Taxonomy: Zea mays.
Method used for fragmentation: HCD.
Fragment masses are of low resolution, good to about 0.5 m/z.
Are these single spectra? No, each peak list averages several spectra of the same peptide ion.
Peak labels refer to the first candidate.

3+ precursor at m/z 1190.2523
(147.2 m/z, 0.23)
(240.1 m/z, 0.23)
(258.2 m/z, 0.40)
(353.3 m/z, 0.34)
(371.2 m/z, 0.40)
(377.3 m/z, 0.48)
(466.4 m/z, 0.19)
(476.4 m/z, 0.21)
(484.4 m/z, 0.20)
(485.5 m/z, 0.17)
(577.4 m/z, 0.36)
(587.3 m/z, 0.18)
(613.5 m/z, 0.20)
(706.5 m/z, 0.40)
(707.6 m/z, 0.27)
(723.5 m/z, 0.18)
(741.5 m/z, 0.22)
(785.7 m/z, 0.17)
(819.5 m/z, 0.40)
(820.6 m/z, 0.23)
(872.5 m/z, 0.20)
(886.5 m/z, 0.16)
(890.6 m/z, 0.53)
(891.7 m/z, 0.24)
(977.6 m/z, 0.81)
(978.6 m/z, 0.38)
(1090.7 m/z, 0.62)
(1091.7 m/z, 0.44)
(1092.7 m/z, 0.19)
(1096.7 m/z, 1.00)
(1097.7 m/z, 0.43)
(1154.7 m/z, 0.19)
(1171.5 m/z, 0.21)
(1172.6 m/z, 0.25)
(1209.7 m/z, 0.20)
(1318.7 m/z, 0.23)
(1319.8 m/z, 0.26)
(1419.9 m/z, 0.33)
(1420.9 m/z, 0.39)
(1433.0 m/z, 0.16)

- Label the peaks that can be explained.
  147.2 = y1 | 377.3 = y3 | 476.4 = y4 | 577.4 = y5 | 706.5 = y6 | 819.5 = y7 | 890.6 = y8 | 977.6 = y9 | 1090.7 = y10 | 1318.7 = y12 | 1419.9 = y13 | 258.2 = b2 | 371.2 = b3 | 484.4 = b4 | 741.5 = b6 | 872.5 = b7 | 1171.5 = b10 | 1172.6 = y11-NH3 | 353.3 = b3-H2O | 466.4 = b4-H2O | 723.5 = b6-H2O | 1154.7 = b10-NH3 | 820.6 = y7+i | 891.7 = y8+i | 978.6 = y9+i | 1091.7 = y10+i

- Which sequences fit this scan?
  EQILQEMNNASSTESLSSSLTEVISAIETVTEK [99%]

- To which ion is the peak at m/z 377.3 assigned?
  The identity of the m/z 377.3 peak is y3: the last 3 residues (TEK), charge 1+.